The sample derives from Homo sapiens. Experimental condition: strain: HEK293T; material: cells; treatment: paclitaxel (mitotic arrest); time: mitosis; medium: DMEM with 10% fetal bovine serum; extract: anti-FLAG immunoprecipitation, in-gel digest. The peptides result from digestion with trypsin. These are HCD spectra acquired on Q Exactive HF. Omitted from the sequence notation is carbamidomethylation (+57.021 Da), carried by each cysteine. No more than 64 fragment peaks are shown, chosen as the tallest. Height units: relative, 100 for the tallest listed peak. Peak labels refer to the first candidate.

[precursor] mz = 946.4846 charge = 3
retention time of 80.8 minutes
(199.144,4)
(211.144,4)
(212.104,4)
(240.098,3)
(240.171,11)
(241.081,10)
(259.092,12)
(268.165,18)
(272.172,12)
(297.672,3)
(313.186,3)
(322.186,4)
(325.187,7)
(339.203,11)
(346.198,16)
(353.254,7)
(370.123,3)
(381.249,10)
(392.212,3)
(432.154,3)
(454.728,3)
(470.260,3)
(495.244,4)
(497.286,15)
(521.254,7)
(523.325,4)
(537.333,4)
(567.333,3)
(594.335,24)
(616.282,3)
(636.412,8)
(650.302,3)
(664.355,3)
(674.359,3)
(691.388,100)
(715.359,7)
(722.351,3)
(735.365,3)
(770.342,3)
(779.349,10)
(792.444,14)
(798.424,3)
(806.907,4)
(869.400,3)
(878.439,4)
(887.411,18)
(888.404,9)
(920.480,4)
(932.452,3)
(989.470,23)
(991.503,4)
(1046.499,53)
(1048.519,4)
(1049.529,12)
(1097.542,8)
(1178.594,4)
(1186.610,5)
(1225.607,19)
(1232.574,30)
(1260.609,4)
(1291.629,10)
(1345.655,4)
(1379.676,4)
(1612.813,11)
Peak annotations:
392.212  y4
521.254  y5 +E
650.302  y6 +E
779.349  y7 +E
989.470  y9 +PL
495.244  y9^2
1046.499  y10 +G
1232.574  y11 +W
1345.655  y12 +L
1612.813  y15 +PGL
806.907  y15^2
616.282  b5
715.359  b6 +V
887.411  b8 +GD
1097.542  b10 +PL
1225.607  b11 +Q
1379.676  b13 +PG
869.400  b8-H2O
268.165  int. PGL
339.203  int. PLQ
381.249  int. PGLL
432.154  int. CVGD
Best hit: LGVWCVGDPLQPGLLWGPLEEESASK
Match confidence: 90%
Modifications: only the fixed ones; Error: +7.5 ppm; Matched intensity: 41%; Bonds covered: 14 of 25; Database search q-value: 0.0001; From protein: Zinc finger protein 408 (ZNF408, Q9H9D4); Taxon: Homo sapiens; Order not fixed by the main ion series: L1-C5, G7-D8, P9-L10, P12-G13, P18-L19, S23-K26